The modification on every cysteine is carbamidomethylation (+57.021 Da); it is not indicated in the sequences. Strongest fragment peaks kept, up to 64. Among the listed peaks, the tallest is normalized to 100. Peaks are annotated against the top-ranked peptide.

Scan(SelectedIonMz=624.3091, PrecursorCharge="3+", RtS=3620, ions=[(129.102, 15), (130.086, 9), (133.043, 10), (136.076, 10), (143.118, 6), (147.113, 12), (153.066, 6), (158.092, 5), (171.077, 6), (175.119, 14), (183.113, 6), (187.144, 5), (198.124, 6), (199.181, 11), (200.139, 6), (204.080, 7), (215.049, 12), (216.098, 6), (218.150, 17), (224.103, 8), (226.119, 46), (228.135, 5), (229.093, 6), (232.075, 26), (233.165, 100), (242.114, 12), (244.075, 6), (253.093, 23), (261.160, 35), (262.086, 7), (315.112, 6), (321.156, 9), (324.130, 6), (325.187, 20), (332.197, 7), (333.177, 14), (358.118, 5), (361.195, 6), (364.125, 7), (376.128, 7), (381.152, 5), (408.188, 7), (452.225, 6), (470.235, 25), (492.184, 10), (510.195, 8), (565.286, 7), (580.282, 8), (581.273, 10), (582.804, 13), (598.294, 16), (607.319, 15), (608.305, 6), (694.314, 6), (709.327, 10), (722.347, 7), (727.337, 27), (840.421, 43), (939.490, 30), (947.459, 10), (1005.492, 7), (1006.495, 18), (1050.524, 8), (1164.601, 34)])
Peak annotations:
y1 +K	147.113
y2 +A	218.150
y3 +D	333.177
y4 +H	470.235
y5 +Q	598.294
y6 +E	727.337
y7 +I	840.421
y8 +V	939.490
y10 +PQ	1164.601
y10²⁺	582.804
b2 +FL	261.160
b3 +A	332.197
y1-H2O	129.102
y1-NH3	130.086
y2-H2O	200.139
y4-H2O	452.225
y5-H2O	580.282
y5-NH3	581.273
y6-H2O	709.327
y9-NH3	1050.524
a2	233.165
internal-PQ-CO	198.124
internal-AC-CO	204.080
internal-TN	216.098
internal-PQ	226.119
internal-QV	228.135
internal-AC	232.075
internal-CT-H2O	244.075
internal-HD	253.093
internal-CT	262.086
internal-HDA	324.130
internal-PQV	325.187
internal-CTN-H2O	358.118
internal-CTN	376.128
internal-QHD	381.152
internal-EQHD	510.195
imm C(cam)	133.043
Candidate: FLACTNPQVIEQHDAK [0.99]
Mods: only the fixed ones
Chemical formula: C81H127N23O26S
Monoisotopic mass: 1869.9043 Da
Precursor error: +0.6 ppm
Explained intensity: 74%
Source protein: Probable malate:quinone oxidoreductase 2 (mqo2, P65424)
Residues: 272-287
Organism: Staphylococcus aureus
Specificity: one end was not made by the enzyme
Order not fixed by the main ion series: F1-L2, C4-N6, P7-Q8

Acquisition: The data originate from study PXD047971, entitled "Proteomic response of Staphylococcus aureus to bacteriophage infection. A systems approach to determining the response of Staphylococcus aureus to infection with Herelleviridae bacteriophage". Origin (species): Staphylococcus aureus. Cells were lysed with lysostaphin and deoxycholate, reduced with TCEP, alkylated with chloroacetamide, precipitated with chloroform-methanol, digested with trypsin and desalted on C18. Analysis was by nanoLC reversed-phase C18 on a Q Exactive HF-X with nano-ESI. Sample conditions: strain: SA191REV (sequence type 239); material: cells; medium: LB. The peptides come from proteins digested with trypsin.